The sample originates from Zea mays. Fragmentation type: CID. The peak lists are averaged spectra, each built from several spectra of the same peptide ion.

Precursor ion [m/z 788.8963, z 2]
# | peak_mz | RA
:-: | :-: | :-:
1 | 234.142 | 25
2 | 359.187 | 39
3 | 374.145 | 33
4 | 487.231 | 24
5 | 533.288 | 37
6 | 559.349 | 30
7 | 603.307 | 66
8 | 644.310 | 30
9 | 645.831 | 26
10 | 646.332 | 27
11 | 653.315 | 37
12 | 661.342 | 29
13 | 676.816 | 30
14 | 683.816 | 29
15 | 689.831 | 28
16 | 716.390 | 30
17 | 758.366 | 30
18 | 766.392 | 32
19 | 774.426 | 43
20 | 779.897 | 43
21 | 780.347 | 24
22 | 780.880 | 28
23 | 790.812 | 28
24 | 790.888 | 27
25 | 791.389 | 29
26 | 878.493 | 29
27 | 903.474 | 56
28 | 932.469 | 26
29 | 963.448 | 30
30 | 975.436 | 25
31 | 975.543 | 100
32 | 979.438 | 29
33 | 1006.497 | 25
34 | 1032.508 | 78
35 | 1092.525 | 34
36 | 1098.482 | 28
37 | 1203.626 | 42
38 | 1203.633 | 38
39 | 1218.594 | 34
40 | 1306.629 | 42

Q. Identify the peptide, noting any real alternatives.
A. SLASWEELQEGISK
Match confidence: 99%
Alternatives: none found

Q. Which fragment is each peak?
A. y2 at 234.14, b4 at 359.19, y5 at 533.29, y6-NH3 at 644.31, y11²⁺ at 653.32, y6 at 661.34, y7 at 774.43, prec-H2O²⁺ at 779.90, y8 at 903.47, y9 at 1032.51, y10 at 1218.59

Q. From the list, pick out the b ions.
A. b4.

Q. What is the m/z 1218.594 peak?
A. m/z 1218.594 is y10: the last 10 residues (WEELQEGISK), charge 1+.

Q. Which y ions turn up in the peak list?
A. y2, y5, y6, y7, y8, y9, y10 and y11.